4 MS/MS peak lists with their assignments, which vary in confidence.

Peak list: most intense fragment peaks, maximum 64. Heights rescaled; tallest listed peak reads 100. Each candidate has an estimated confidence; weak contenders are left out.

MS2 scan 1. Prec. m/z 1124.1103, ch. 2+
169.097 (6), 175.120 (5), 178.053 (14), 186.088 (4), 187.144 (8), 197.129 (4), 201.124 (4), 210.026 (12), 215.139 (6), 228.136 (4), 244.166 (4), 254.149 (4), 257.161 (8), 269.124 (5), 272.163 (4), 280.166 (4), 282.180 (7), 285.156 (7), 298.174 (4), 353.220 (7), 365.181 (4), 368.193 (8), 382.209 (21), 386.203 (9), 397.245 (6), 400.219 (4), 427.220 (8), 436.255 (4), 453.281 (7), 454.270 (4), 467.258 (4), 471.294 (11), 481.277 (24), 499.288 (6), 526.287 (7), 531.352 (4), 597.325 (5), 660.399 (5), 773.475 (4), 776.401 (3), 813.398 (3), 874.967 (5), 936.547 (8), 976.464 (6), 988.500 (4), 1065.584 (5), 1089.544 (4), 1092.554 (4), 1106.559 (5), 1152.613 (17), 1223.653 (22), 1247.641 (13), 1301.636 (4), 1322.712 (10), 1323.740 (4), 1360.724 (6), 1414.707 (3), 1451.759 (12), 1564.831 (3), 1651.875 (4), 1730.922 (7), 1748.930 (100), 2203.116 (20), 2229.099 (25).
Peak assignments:
internal GAG 186.088
a2 187.144
b2-H2O 197.129
internal SL 201.124
b2 215.139
internal AGV 228.136
a3 244.166
b3-H2O 254.149
b3 272.163
internal PSL-H2O 280.166
internal GAGV 285.156
internal PSL 298.174
b5-H2O 382.209
internal VPSL 397.245
b5 400.219
internal PSLE 427.220
a6 471.294
b6-H2O 481.277
b6 499.288
internal PSLEV 526.287
y5 531.352
internal PSLEVA 597.325
y6 660.399
y7 773.475
y16++ 874.967
y8 936.547
y9 1065.584
y10 1152.613
y11 1223.653
y12 1322.712
y13 1451.759
y14 1564.831
y15 1651.875
y16-H2O 1730.922
y16 1748.930
Best candidate: TIGAGVPSLEVASEYIETLGLK
ID confidence: 99%
Not ruled out: none found
PTMs: none
Bonds covered: 15 of 21
Observed mass: 2246.206 Da

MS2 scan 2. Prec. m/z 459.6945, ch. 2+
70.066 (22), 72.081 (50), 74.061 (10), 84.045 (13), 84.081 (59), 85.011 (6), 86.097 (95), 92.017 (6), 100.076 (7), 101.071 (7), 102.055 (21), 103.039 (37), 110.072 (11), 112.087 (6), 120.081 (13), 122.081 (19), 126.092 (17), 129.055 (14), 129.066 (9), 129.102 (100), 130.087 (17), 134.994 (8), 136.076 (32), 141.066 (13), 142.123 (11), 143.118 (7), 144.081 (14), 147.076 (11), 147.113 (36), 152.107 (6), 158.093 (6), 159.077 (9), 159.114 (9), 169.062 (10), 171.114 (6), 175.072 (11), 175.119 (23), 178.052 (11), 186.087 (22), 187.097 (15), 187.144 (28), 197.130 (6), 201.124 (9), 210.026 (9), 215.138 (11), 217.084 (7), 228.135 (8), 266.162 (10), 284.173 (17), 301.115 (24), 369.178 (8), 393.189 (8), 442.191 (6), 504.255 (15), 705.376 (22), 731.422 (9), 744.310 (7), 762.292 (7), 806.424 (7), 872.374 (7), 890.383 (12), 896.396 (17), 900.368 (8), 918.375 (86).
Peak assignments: -
Best candidate: no confident match
Observed mass: 917.374 Da

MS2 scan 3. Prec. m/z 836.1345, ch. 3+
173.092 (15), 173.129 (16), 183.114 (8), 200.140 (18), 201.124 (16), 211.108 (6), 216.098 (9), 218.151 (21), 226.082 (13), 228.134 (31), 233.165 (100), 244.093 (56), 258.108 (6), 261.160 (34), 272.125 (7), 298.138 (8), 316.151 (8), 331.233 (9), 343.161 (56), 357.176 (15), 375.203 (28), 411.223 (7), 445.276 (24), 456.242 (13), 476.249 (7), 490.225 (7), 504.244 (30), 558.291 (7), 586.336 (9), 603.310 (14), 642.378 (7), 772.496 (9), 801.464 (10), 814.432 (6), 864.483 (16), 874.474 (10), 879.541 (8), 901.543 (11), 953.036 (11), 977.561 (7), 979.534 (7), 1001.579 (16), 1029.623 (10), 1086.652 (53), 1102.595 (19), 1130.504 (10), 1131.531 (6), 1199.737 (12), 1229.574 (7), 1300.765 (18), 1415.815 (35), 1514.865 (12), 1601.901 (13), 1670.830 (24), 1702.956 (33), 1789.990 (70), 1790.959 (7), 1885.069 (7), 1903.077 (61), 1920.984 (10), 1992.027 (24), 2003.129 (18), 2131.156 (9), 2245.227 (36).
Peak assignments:
y2-H2O 200.140
y2-NH3 201.124
internal NE-CO 216.098
y2 218.151
internal NE-H2O 226.082
internal IN 228.134
a2 233.165
internal NE 244.093
b2 261.160
internal VDT-H2O 298.138
internal VDT 316.151
y3 331.233
internal NEV 343.161
internal INE 357.176
b3 375.203
y4 445.276
internal INEV 456.242
a4 476.249
b4 504.244
b5 603.310
y12-NH3++ 642.378
y7 772.496
y15++ 801.464
y8 901.543
y19++ 1001.579
y9 1029.623
y10 1086.652
y11 1199.737
y12 1300.765
y13 1415.815
y14 1514.865
y15 1601.901
y16 1702.956
y17 1789.990
y18-H2O 1885.069
y18 1903.077
y20 2131.156
y21 2245.227
Best candidate: FINEVLSTSVDTLGKETLINIAK selected as M+1
ID confidence: 99%
Not ruled out: none found
PTMs: none
Bonds covered: 18 of 22
Observed mass: 2505.382 Da (M+1 peak)

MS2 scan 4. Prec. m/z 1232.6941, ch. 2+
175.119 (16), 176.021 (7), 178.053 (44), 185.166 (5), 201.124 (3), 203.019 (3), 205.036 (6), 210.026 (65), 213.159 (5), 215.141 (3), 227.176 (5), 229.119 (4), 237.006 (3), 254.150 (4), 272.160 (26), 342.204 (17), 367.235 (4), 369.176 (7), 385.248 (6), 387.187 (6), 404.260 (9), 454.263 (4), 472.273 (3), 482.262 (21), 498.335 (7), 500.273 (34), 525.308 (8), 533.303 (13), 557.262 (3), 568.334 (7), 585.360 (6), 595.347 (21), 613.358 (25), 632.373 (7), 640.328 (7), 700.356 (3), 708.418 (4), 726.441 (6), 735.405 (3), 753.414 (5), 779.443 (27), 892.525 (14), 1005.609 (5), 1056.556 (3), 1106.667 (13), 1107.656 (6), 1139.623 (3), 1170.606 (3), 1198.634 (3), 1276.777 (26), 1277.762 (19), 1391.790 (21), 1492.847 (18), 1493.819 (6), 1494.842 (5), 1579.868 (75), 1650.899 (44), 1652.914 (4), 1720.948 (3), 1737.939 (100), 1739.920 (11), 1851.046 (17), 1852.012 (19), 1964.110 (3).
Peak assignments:
y1 175.119
internal LS 201.124
internal LT 215.141
internal LL 227.176
internal LD 229.119
b3-H2O 254.150
b3 272.160
internal LLD 342.204
b4-H2O 367.235
b4 385.248
internal TDGL 387.187
y3 404.260
b5-H2O 482.262
b5 500.273
y4 533.303
a6 585.360
b6-H2O 595.347
b6 613.358
y5 632.373
b7 726.441
y6 779.443
y7 892.525
y8 1005.609
y9 1106.667
y11 1276.777
y12 1391.790
y13 1492.847
y14 1579.868
y15 1650.899
y16 1737.939
y18 1964.110
Best candidate: SALLDLLSASTDGLTLIFVETKR selected as M+1
ID confidence: 99%
Not ruled out: none found
PTMs: none
Bonds covered: 18 of 22
Observed mass: 2463.374 Da (M+1 peak)

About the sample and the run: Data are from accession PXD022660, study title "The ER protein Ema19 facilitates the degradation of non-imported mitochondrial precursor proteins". The study's record names Chlamydomonas reinhardtii and Saccharomyces cerevisiae. Yeast grown in full glucose medium, glass-bead lysis, GFP-Trap pull-down, on-bead trypsin digest, C18 stage tips; 30 cm C18 column, 90 min gradient, Q Exactive HF, data-dependent top15 HCD. The proteins were cleaved with trypsin. What were the spectra measured on? Q Exactive HF. Fragment m/z values are singly charged equivalents where a charge could be assigned, and as recorded otherwise.